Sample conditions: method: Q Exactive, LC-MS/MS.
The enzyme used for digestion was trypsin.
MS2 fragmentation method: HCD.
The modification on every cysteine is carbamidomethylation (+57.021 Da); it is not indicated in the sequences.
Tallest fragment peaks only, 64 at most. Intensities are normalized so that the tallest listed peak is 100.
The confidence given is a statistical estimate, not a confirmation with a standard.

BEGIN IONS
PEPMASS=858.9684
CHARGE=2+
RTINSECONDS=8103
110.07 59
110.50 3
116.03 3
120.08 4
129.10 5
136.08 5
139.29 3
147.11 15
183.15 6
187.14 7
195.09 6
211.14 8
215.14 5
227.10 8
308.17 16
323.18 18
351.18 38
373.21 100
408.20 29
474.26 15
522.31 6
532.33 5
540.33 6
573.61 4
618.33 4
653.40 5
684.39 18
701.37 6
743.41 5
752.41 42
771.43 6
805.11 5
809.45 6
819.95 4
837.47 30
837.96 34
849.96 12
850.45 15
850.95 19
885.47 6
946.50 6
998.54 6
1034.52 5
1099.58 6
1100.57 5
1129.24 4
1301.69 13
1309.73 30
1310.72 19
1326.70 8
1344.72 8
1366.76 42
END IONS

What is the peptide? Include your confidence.
- [Carbamyl]-GLHGPLTLNSPLTPEK, 0.99

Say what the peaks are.
110.07 Imm-H, 129.10 y1-H2O, 147.11 y1, 183.15 int PL-CO, 187.14 int LT-CO, 195.09 int HG, 211.14 int PL, 215.14 int LT, 227.10 int PE, 308.17 int LHG, 323.18 a3, 351.18 b3, 373.21 y3, 408.20 b4, 474.26 y4, 618.33 b6, 684.39 y6, 701.37 b7-H2O, 743.41 y14-H2O++, 752.41 y14++, 771.43 y7, 849.96 precursor-H2O++, 850.45 precursor-NH3++, 850.95 precursor-NH3++ isotope, 885.47 y8, 946.50 b9, 998.54 y9, 1099.58 y10, 1309.73 y12, 1326.70 b13-H2O, 1344.72 b13, 1366.76 y13